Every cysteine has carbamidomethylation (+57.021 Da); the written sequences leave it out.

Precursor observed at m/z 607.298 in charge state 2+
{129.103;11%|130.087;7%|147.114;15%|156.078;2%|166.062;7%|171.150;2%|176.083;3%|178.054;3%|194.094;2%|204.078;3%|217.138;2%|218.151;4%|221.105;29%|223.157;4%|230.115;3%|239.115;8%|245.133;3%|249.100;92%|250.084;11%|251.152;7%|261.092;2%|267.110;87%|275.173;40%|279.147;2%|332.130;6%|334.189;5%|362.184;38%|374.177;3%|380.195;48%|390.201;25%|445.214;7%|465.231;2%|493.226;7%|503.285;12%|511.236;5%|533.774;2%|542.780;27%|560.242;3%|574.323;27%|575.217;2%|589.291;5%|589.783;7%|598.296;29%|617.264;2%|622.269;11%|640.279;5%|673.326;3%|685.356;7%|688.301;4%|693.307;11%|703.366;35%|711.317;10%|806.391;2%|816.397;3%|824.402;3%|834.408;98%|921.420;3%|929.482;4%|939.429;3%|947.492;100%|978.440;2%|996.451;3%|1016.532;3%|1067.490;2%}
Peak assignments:
y1 +K	147.114
y2 +A	218.151
y3 +G	275.173
y4 +D	390.201
y5 +I	503.285
y6 +A	574.323
y7 +E	703.366
y8 +M	834.408
y9 +L	947.492
y10^2 +H	542.780
b2 +EH	267.110
b3 +L	380.195
b4 +M	511.236
b5 +E	640.279
b6 +A	711.317
b7 +I	824.402
b8 +D	939.429
b9 +G	996.451
b10 +A	1067.490
y1-H2O	129.103
y1-NH3	130.087
y7-H2O	685.356
y8-H2O	816.397
y9-H2O	929.482
y10-H2O^2	533.774
b2-H2O	249.100
b3-H2O	362.184
b4-H2O	493.226
b5-H2O	622.269
b6-H2O	693.307
b7-H2O	806.391
b8-H2O	921.420
b9-H2O	978.440
a2	239.115
parent-H2O^2	598.296
LM-CO internal	217.138
HL-CO internal	223.157
LM internal	245.133
HL internal	251.152
ME internal	261.092
MEA internal	332.130
LME internal	374.177
LMEA internal	445.214
Assignment: EHLMEAIDGAK
Conf.: 0.99
Modified residues: none; Elemental formula: C51H84N14O18S; Theoretical neutral mass: 1212.5809 Da; Intensity explained: 89%; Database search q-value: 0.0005; From protein: Putative ribokinase RbsK (rbsK, Q1PYW4); Protein's organism: Kuenenia stuttgartiensis; Neutral mass: 1212.581 Da; Order taken from the database: none

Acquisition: Source organism: Candidatus Kuenenia stuttgartensis. The sample: run type: fraction series; strain: CSTR1; material: cell extract; extract: size exclusion fraction F17 (0.5 mL); fraction: F17. The protease here was trypsin. Instrument: Orbitrap Fusion, HCD.